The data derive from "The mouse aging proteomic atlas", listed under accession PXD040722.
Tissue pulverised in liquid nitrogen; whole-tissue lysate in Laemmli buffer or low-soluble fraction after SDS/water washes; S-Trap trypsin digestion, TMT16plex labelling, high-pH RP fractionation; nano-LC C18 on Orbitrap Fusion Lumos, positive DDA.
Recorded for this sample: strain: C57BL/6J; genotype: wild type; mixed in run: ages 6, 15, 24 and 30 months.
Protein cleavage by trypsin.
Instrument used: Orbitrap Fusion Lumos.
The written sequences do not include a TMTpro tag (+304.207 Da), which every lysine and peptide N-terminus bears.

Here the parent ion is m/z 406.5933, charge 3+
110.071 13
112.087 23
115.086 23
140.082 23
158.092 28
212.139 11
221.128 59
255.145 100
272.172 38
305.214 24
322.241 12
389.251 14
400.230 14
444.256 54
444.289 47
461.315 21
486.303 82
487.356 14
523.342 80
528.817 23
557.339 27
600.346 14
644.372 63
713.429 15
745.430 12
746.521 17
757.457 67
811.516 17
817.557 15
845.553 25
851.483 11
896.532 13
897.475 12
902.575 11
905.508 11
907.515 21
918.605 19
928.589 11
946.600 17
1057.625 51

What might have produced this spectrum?
RISLATPR
Probability correct: 99%

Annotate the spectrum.
272.172: y2; 444.256: y4; 557.339: y5; 644.372: y6; 757.457: y7; 461.315: b1; 845.553: b5; 946.600: b6; 158.092: y1-NH3; 255.145: y2-NH3; 928.589: b6-H2O; 817.557: a5; 918.605: a6; 112.087: imm(R-NH3); 305.214: intact tag

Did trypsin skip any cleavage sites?
The chain stayed uncut after R1, which makes 1.

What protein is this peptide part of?
Neurobeachin (Nbea, Q9EPN1), residues 2260 to 2267; the same sequence is also encoded elsewhere (other genes: 1).

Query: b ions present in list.
b1, b5 and b6.

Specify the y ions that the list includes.
y2, y4, y5, y6 and y7.